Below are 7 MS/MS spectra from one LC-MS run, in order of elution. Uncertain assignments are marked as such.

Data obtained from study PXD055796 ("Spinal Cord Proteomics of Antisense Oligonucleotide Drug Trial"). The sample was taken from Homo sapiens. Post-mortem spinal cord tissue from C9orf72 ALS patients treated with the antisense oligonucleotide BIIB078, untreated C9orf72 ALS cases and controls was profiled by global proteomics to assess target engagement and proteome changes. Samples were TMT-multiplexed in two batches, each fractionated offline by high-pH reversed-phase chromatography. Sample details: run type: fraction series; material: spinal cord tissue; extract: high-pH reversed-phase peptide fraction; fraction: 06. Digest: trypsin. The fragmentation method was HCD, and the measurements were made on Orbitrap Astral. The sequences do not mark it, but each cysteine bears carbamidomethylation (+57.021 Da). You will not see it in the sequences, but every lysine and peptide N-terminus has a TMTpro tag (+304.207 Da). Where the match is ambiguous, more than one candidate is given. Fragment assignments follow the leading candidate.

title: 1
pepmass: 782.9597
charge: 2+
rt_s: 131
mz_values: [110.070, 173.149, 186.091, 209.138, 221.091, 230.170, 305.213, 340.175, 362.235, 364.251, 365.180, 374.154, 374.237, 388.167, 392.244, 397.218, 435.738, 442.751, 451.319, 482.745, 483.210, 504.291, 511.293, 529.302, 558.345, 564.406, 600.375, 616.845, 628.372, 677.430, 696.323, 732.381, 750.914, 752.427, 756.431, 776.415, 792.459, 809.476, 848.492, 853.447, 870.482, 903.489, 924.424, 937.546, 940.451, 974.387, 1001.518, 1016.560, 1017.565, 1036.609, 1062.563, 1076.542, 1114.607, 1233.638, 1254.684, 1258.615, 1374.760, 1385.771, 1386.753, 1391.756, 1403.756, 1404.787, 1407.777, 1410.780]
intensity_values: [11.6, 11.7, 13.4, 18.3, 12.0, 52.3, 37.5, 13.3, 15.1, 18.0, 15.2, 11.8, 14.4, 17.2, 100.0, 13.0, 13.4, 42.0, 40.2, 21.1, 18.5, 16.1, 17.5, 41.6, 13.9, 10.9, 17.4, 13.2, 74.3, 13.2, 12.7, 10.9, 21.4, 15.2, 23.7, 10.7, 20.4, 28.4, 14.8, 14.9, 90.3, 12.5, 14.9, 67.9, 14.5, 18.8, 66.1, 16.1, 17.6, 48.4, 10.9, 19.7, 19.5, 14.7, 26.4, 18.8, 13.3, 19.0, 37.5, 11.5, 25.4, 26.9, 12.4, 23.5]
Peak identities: 392.244 [b1+]; 1001.518 [b7+]; 451.319 [y1+]; 305.213 [tag ion]; 809.476 [y4+]; 756.431 [b5+]; 792.459 [y4-NH3+]; 1114.607 [b8+]; 364.251 [a1+]; 110.070 [imm H]; 564.406 [y2+]
Hits:
1. SGGHLMNLK (more likely than not)
2. SGGHLNMLK (less likely)
Two adjacent residues could be the other way round.
Measured neutral mass: 1563.905 Da

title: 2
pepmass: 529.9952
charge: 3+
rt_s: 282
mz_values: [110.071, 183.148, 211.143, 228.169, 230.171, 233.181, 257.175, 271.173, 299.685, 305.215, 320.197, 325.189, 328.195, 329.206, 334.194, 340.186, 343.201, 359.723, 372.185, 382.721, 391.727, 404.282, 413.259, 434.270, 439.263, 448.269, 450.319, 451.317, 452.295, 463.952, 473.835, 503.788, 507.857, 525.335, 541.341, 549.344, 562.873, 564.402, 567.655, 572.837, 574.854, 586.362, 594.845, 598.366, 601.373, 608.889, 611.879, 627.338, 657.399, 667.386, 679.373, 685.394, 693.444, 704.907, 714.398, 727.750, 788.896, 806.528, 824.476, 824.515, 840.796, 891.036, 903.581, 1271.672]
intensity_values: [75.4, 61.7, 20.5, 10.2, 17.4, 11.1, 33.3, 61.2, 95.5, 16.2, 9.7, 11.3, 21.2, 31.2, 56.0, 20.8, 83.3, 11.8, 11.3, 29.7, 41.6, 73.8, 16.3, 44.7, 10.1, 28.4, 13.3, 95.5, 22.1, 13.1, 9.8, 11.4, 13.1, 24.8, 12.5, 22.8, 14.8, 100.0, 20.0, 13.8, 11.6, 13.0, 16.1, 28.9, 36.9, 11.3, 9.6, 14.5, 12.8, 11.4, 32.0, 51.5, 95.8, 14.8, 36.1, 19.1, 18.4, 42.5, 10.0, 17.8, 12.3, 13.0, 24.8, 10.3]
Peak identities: 564.402 [y2+]; 693.444 [y3+]; 451.317 [y1+]; 299.685 [b3++]; 343.201 [b4++]; 110.071 [imm H]; 404.282 [b1+]; 183.148 [PL-CO internal]; 271.173 [b2++]; 334.194 [b4-H2O++]; 685.394 [b4+]; 806.528 [y4+]; 391.727 [b5++]; 382.721 [b5-H2O++]; 598.366 [b3+]; 448.269 [b6++]; 903.581 [y5+]; 452.295 [y5++]; 340.186 [PLE internal]; 211.143 [PL internal]; 305.215 [tag ion]; 657.399 [a4+]; 541.341 [b2+]; 667.386 [b4-H2O+]; 503.788 [b7-H2O++]; 439.263 [b6-H2O++]
Hits:
1. VHGSPLELK (almost certain)
Chemical formula: C60[13C]14H124N14[15N]4O19
Intensity explained: 64%
Taxon: Homo sapiens
Measured neutral mass: 1586.964 Da
Order taken from the database: none

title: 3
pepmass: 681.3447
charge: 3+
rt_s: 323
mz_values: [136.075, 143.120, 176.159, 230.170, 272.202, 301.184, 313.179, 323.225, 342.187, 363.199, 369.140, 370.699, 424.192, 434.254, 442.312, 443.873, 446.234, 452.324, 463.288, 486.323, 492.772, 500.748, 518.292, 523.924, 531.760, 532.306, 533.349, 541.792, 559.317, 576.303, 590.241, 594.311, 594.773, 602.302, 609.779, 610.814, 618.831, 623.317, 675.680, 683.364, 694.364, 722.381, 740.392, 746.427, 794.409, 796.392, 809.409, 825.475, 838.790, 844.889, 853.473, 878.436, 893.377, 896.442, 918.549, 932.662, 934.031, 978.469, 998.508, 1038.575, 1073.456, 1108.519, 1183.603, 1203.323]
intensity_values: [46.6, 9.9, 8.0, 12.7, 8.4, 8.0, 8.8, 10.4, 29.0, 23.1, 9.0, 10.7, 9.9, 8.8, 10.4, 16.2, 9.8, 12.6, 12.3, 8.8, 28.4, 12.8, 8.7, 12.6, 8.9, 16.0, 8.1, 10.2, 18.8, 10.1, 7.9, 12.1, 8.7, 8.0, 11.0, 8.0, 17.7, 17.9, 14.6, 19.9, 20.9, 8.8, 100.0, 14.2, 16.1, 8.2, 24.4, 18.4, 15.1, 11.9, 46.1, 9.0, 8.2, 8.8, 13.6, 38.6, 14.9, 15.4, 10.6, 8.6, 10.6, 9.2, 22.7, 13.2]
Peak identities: 740.392 [b5+]; 136.075 [imm Y]; 853.473 [b6+]; 809.409 [y7-CH4SO+]; 363.199 [y3+]; 683.364 [b4+]; 559.317 [y5-CH4SO+]; 825.475 [a6+]; 623.317 [y5+]; 463.288 [b2+]; 424.192 [YLM[Oxidation] internal]; 446.234 [y4-CH4SO+]; 896.442 [y8-CH4SO+]; 722.381 [b5-H2O+]
Hits:
1. SAYGGLQTSSYLM[Oxidation]STR (highly likely)
Chemical formula: C81[13C]7H141N21[15N]2O30S
Intensity explained: 36%
Taxon: Homo sapiens
Measured neutral mass: 2041.012 Da
Order taken from the database: S1-A2, Y3-G4, Q7-Y11, L12-M13, S14-R16

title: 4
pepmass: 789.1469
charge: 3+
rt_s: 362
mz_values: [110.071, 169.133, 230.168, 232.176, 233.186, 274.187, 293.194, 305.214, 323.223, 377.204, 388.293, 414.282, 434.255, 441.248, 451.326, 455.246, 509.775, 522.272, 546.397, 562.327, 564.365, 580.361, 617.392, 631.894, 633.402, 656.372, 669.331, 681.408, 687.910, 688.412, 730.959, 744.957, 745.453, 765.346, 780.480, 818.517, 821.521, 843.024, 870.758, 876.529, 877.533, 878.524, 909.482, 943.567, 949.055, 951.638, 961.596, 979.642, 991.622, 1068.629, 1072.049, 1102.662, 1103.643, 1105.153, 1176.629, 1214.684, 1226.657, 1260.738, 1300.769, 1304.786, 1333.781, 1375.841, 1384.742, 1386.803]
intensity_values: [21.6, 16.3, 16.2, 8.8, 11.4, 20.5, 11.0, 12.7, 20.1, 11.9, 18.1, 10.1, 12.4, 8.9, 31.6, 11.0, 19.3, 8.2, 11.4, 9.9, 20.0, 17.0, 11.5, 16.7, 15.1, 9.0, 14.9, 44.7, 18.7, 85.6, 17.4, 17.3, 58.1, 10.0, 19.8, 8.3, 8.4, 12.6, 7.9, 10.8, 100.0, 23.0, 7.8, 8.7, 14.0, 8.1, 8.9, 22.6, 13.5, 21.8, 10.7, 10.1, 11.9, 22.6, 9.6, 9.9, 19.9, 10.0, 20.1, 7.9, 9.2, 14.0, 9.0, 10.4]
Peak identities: 877.533 [y5+]; 688.412 [b8++]; 681.408 [y3+]; 451.326 [y1+]; 979.642 [b3+]; 780.480 [y4+]; 744.957 [b9++]; 580.361 [y2+]; 949.055 [b13-H2O++]; 1375.841 [b8+]; 305.214 [tag ion]; 843.024 [b11++]; 434.255 [b1+]; 1386.803 [y11+]; 1214.684 [y9-H2O+]; 951.638 [a3+]
Hits:
1. ELKPGGANIPVTEK (almost certain)
Chemical formula: C88[13C]21H184N20[15N]6O30
Intensity explained: 39%
Taxon: Homo sapiens
Measured neutral mass: 2364.419 Da
Order taken from the database: L2-K3, P4-N8

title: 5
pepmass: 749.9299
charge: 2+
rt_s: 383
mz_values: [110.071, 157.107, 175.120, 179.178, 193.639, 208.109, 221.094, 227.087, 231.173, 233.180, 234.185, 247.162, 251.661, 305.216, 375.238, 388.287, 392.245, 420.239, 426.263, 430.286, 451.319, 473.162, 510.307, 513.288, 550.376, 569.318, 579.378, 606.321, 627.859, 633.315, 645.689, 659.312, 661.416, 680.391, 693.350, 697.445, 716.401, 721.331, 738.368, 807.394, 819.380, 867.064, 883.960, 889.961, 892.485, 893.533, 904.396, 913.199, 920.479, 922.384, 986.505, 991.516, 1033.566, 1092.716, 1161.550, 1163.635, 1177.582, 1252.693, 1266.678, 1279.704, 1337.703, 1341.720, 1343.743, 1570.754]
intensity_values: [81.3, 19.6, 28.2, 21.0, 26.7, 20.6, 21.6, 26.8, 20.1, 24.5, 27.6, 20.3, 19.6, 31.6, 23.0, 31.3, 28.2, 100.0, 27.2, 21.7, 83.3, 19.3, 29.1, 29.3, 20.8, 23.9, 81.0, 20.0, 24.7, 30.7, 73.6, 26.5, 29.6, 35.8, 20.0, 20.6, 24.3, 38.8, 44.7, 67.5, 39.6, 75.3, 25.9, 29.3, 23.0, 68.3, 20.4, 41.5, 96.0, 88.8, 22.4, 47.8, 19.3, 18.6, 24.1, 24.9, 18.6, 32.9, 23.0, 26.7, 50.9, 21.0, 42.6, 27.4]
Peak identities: 420.239 [b1+]; 920.479 [b5+]; 451.319 [y1+]; 579.378 [y3+]; 893.533 [y6+]; 807.394 [b4+]; 991.516 [b6+]; 305.216 [tag ion]; 392.245 [a1+]; 892.485 [a5+]; 606.321 [b2+]; 693.350 [b3+]
Hits:
1. DWSNLAGK (almost certain)
Chemical formula: C55[13C]14H109N13[15N]4O19
Intensity explained: 29%
Taxon: Homo sapiens
Measured neutral mass: 1497.845 Da
Order taken from the database: none

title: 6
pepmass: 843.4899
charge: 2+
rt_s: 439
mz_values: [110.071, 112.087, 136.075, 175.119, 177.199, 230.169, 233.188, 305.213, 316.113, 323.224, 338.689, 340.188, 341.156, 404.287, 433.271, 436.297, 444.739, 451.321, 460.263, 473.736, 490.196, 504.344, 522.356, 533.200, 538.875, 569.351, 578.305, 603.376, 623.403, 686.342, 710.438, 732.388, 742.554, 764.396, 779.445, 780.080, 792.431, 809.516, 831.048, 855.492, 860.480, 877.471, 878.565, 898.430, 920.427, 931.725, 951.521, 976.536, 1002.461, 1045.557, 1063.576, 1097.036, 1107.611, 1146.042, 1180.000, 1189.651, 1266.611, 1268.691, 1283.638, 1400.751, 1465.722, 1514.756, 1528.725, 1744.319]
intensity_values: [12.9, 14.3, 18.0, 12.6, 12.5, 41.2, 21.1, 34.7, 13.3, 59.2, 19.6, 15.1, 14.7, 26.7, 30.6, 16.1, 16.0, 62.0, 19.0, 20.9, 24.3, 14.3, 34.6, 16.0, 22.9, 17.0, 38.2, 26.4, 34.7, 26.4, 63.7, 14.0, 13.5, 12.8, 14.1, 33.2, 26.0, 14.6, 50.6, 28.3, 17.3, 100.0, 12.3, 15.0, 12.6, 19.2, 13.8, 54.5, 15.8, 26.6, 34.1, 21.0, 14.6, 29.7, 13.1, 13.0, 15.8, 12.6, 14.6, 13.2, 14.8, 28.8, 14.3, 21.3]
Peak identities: 877.471 [b5+]; 710.438 [y4+]; 451.321 [y1+]; 976.536 [b6+]; 578.305 [b3+]; 305.213 [tag ion]; 623.403 [y3+]; 522.356 [y2+]; 1063.576 [b7+]; 1045.557 [b7-H2O+]; 809.516 [y5+]; 504.344 [y2-H2O+]; 764.396 [b4+]
Hits:
1. GSEWLVSTAK (almost certain)
Chemical formula: C64[13C]14H126N14[15N]4O22
Intensity explained: 34%
Taxon: Homo sapiens
Measured neutral mass: 1684.965 Da
Order taken from the database: G1-E3

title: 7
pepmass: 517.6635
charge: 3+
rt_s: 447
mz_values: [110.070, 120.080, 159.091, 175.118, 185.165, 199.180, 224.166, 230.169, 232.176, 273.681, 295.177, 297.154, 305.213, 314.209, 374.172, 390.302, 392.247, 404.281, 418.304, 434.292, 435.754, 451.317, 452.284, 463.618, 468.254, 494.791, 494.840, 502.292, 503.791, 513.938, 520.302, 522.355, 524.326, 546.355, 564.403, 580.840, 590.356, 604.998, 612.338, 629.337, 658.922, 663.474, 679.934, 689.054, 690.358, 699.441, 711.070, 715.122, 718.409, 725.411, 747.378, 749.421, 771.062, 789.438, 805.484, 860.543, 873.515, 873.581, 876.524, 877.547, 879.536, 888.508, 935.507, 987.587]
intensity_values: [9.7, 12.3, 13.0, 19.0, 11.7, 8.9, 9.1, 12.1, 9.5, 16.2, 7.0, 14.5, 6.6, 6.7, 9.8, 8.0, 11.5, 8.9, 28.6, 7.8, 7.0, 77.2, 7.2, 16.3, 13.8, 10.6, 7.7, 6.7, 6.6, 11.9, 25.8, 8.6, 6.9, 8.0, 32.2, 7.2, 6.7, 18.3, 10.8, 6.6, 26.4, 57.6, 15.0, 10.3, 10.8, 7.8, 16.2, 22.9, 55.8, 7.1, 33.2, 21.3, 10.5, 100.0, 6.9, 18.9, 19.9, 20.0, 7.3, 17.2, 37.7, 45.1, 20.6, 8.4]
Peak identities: 789.438 [b5+]; 451.317 [y1+]; 663.474 [y3+]; 718.409 [b4+]; 888.508 [b6+]; 564.403 [y2+]; 418.304 [b1+]; 987.587 [b7+]; 390.302 [a1+]; 546.355 [b2+]; 434.292 [y1-NH3+]; 305.213 [tag ion]
Hits:
1. LQGDAVVLK (almost certain)
Chemical formula: C58[13C]14H125N13[15N]4O19
Intensity explained: 39%
Taxon: Homo sapiens
Measured neutral mass: 1549.969 Da
Order taken from the database: G3-D4